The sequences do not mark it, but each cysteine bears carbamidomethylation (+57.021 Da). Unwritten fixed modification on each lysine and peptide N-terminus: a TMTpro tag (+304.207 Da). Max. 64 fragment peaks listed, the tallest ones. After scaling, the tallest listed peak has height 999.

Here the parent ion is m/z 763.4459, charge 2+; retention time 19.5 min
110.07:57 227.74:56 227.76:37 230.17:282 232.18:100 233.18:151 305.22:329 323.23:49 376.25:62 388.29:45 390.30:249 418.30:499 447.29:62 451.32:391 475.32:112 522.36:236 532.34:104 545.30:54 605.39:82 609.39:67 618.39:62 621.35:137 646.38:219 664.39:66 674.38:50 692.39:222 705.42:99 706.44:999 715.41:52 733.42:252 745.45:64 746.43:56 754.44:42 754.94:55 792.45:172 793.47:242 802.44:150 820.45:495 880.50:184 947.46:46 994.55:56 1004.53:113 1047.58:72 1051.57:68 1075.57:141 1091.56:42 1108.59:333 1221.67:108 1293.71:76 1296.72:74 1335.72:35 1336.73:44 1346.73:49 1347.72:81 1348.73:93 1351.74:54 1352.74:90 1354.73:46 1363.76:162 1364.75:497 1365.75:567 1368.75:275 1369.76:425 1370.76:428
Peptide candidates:
* LGGNSSPSAK (prob. 99%)
Modifications: only the fixed ones
Theoretical neutral mass: 1524.8757 Da
Error: +1.0 ppm
Intensity explained: 55%
Cleavages seen: 9 of 9
Source protein: Large ribosomal subunit protein P2 (RPLP2, P05387)
Location: 12-21
Taxon: Homo sapiens
Order taken from the database: none
Identified fragments:
110.07 57 none
227.74 56 none
227.76 37 none
230.17 282 none
232.18 100 none
233.18 151 none
305.22 329 whole tag
323.23 49 none
376.25 62 none
388.29 45 none
390.30 249 a(1)+
418.30 499 b(1)+
447.29 62 none
451.32 391 y(1)+
475.32 112 b(2)+
522.36 236 y(2)+
532.34 104 b(3)+
545.30 54 none
605.39 82 none
609.39 67 y(3)+
618.39 62 a(4)+
621.35 137 none
646.38 219 b(4)+
664.39 66 none
674.38 50 none
692.39 222 none
705.42 99 a(5)+
706.44 999 y(4)+
715.41 52 b(5)-H2O+
733.42 252 b(5)+
745.45 64 none
746.43 56 none
754.44 42 p-H2O++
754.94 55 p-NH3++
792.45 172 a(6)+
793.47 242 y(5)+
802.44 150 b(6)-H2O+
820.45 495 b(6)+
880.50 184 y(6)+
947.46 46 none
994.55 56 y(7)+
1004.53 113 b(8)+
1047.58 72 a(9)+
1051.57 68 y(8)+
1075.57 141 b(9)+
1091.56 42 y(9)-NH3+
1108.59 333 y(9)+
1221.67 108 none
1293.71 76 none
1296.72 74 none
1335.72 35 none
1336.73 44 none
1346.73 49 none
1347.72 81 none
1348.73 93 none
1351.74 54 none
1352.74 90 none
1354.73 46 none
1363.76 162 none
1364.75 497 none
1365.75 567 none
1368.75 275 none
1369.76 425 none
1370.76 428 none

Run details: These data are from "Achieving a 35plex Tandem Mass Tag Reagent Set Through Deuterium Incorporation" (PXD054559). The specimen is from Homo sapiens. Recorded for this sample: material: cells. The protease here was trypsin. Fragmentation = HCD.